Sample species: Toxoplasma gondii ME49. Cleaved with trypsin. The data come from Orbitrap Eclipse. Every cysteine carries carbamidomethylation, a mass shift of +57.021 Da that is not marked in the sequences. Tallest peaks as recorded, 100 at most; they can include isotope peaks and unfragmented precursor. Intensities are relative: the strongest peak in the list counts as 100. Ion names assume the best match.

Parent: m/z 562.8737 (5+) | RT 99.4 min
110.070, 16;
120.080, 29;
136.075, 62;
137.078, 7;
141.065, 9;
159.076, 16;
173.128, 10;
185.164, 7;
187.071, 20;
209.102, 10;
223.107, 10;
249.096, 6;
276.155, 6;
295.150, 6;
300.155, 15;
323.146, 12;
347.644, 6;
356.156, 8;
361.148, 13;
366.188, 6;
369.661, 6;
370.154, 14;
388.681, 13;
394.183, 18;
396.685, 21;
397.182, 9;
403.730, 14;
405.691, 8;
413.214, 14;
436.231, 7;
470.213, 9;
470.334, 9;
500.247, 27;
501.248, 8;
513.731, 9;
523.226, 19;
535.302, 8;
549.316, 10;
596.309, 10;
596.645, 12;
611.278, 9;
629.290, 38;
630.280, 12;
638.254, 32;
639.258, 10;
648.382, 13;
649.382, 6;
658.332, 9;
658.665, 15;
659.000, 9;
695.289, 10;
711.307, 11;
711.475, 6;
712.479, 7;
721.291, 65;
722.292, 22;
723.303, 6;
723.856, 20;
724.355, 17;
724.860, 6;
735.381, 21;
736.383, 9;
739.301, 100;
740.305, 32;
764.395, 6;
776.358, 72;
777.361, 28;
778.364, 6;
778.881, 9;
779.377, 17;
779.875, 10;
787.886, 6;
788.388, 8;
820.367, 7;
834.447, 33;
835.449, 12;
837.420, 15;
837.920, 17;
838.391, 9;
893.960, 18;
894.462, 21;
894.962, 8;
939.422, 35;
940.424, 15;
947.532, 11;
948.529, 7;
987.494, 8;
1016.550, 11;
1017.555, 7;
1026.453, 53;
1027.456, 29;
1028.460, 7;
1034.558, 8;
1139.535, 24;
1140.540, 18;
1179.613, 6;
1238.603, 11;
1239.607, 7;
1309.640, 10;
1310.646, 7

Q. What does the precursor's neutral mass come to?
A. Multiplying (m/z − 1.00728) by 5 gives a neutral mass of 2809.332 Da.

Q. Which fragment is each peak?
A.
y2: 276.155
y3: 413.214
y4: 500.247
y5: 629.290
y6: 776.358
y6^2: 388.681
y7: 939.422
y7^2: 470.213
y8: 1026.453
y8^2: 513.731
y9: 1139.535
y10: 1238.603
y11: 1309.640
y12^2: 723.856
y13^2: 787.886
y14^2: 837.420
y15^2: 893.960
y15^3: 596.309
y17^3: 658.332
b4: 323.146
b5: 394.183
b6: 523.226
b7: 638.254
b8: 739.301
b8^2: 370.154
y5-H2O: 611.278
y13-H2O^2: 778.881
y13-NH3^2: 779.377
b8-H2O: 721.291
b8-H2O^2: 361.148
b9-H2O: 820.367
a4: 295.150
a5: 366.188
a8: 711.307
internal GE-CO: 159.076
internal GE: 187.071
internal AH: 209.102
internal GEL: 300.155
internal VQHA: 436.231
imm(H): 110.070
imm(F): 120.080
imm(Y): 136.075
imm(Y) M+1: 137.078
y4 M+1: 501.248
y15^3 M+1: 596.645
b7 M+1: 639.258
y17^3 M+1: 658.665
y17^3 M+2: 659.000
b8-H2O M+1: 722.292
y12^2 M+1: 724.355
y12^2 M+2: 724.860
b8 M+1: 740.305
y6 M+1: 777.361
y6 M+2: 778.364
y13-NH3^2 M+1: 779.875
y13^2 M+1: 788.388
y14^2 M+1: 837.920
y15^2 M+1: 894.462
y15^2 M+2: 894.962
y7 M+1: 940.424
y8 M+1: 1027.456
y8 M+2: 1028.460
y9 M+1: 1140.540
y10 M+1: 1239.607
y11 M+1: 1310.646

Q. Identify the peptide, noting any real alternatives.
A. GGAHAEDTVGELVQHAVLSYFESHEK
Confidence in the match: 0.99
Alternative assignments: n/a

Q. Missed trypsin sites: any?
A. No missed cleavages.

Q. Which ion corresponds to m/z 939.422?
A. You are looking at y7 at m/z 939.422, which corresponds to the last 7 residues (YFESHEK), charge 1+.